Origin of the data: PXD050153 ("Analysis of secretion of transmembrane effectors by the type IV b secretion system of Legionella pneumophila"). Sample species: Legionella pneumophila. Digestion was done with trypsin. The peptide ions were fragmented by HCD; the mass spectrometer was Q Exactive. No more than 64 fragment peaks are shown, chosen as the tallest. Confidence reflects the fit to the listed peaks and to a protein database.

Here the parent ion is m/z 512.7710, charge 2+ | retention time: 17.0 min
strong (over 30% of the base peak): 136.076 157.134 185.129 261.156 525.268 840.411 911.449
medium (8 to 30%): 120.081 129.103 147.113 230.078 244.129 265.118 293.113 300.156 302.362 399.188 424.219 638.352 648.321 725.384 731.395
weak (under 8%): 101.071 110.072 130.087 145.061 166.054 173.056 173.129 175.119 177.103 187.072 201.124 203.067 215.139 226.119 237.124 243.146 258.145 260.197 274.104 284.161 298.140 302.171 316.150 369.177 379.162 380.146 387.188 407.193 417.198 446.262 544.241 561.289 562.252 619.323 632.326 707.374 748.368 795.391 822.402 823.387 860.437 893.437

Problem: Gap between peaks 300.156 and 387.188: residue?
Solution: Peak-to-peak difference 87.032; matches serine (S), residue mass 87.032.

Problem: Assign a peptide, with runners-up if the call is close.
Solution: LADSLTYNK
Estimated confidence: high

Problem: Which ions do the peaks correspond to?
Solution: 157.134 -> a2; 840.411 -> y7; 185.129 -> b2; 911.449 -> y8; 261.156 -> y2; 525.268 -> y4; 136.076 -> imm Y; 129.103 -> y1-H2O; 725.384 -> y6; 424.219 -> y3; 265.118 -> int(TY); 638.352 -> y5; 147.113 -> y1; 300.156 -> b3; 244.129 -> y2-NH3; 417.198 -> int(DSLT); 822.402 -> y7-H2O; 893.437 -> y8-H2O; 173.129 -> int(SL-CO); 298.140 -> int(DSL-H2O); 369.177 -> b4-H2O; 130.087 -> y1-NH3; 387.188 -> b4; 407.193 -> y3-NH3; 823.387 -> y7-NH3; 201.124 -> int(SL); 203.067 -> int(DS); 274.104 -> int(ADS); 215.139 -> int(LT); 316.150 -> int(DSL); 237.124 -> int(TY-CO); 302.171 -> int(SLT); 243.146 -> y2-H2O; 284.161 -> int(SLT-H2O); 707.374 -> y6-H2O; 187.072 -> int(AD); 379.162 -> int(TYN)

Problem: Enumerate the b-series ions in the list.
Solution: b2, b3 and b4.

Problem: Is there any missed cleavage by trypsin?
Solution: It has none.